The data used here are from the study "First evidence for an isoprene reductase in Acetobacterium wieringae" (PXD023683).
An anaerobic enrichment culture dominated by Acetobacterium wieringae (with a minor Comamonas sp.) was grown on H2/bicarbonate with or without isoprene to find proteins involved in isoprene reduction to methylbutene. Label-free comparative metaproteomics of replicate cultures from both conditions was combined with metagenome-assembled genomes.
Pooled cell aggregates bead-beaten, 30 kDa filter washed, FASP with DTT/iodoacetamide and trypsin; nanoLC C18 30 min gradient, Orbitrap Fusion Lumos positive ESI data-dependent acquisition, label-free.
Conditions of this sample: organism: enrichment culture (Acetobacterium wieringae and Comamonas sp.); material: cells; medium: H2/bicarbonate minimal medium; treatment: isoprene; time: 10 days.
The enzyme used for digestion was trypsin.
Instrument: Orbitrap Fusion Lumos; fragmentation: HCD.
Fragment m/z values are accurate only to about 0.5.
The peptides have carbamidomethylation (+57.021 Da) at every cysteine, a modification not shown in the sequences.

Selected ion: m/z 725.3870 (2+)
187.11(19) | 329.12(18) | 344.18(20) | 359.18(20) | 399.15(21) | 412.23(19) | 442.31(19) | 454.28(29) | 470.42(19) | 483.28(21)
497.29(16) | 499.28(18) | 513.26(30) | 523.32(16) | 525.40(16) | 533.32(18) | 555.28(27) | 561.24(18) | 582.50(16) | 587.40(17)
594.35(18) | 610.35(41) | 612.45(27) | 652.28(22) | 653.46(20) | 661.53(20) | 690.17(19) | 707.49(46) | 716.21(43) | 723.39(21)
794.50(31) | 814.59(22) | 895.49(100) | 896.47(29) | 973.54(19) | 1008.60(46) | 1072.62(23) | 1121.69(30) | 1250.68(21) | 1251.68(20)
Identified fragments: 895.49: y9 | 1008.60: y10 | 716.21: parent-18^2+ | 794.50: y8 | 1121.69: y11 | 896.47: y9 isotope | 555.28: b5 | 652.28: y6 | 1250.68: y12 | 723.39: y7 | 1251.68: y12 isotope | 690.17: y13^2+ | 442.31: b4 | 329.12: b3
Top hit: AKELITAAGFDASR
How sure: 0.99
Modifications: none | Calculated monoisotopic mass: 1448.7623 Da | Intensity explained: 44% | Cleavages seen: 8 of 13 | Order taken from the database: G9-R14